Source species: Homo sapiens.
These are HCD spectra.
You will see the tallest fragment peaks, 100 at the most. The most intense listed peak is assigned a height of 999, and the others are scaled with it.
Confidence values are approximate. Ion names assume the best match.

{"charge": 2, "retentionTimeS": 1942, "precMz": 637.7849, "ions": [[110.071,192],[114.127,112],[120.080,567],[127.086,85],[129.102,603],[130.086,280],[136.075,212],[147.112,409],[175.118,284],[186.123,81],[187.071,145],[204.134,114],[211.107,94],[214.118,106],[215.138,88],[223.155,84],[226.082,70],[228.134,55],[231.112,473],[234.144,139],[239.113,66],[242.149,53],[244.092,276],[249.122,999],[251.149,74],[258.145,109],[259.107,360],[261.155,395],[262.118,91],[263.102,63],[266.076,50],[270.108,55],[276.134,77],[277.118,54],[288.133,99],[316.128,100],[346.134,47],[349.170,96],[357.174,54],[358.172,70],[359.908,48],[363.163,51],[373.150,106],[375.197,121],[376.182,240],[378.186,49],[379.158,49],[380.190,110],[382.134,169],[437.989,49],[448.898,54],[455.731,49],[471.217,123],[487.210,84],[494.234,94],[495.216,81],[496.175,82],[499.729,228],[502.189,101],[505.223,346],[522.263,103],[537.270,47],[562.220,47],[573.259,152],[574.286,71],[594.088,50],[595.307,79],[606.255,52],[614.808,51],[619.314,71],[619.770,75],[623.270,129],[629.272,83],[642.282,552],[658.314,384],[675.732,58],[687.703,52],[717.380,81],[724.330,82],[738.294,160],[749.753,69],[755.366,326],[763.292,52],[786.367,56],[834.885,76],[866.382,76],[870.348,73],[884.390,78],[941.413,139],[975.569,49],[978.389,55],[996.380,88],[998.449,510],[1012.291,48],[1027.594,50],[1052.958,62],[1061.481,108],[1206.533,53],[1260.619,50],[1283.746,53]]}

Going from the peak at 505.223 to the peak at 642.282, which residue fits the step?
Spacing 137.059 -> histidine (H), residue mass 137.059.

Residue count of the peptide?
The peptide has 12 residues.

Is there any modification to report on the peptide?
Nope.

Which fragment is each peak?
y1 = 147.11, y2 = 204.13, y3 = 261.16, y4 = 376.18, y5 = 505.22, y6 = 642.28, y7 = 755.37, y7^2 = 378.19, y9^2 = 471.22, y10 = 998.45, y10^2 = 499.73, y11^2 = 573.26, b2 = 277.12, y1-H2O = 129.10, y1-NH3 = 130.09, y2-H2O = 186.12, y4-H2O = 358.17, y5-H2O = 487.21, b2-H2O = 259.11, b3-H2O = 316.13, b4-H2O = 373.15, b5-H2O = 502.19, a2 = 249.12, precursor-NH3^2 = 629.27, int GE = 187.07, int LH-CO = 223.16, int GGE-H2O = 226.08, int GGE = 244.09, int LH = 251.15, int FGG = 262.12, int GGEL = 357.17, int ELH = 380.19, int HED = 382.13, int LHED = 495.22, immonium H = 110.07, immonium F = 120.08

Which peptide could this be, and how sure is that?
1. EFGGELHEDGGK (confidence 99%)

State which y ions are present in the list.
y1, y2, y3, y4, y5, y6, y7, y9, y10 and y11.

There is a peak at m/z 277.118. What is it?
For m/z 277.118, the assignment is b2: the first 2 residues (EF), charge 1+.

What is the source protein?
CGG triplet repeat-binding protein 1 (CGGBP1, Q9UFW8), residues 29 to 40.

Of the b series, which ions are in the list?
b2.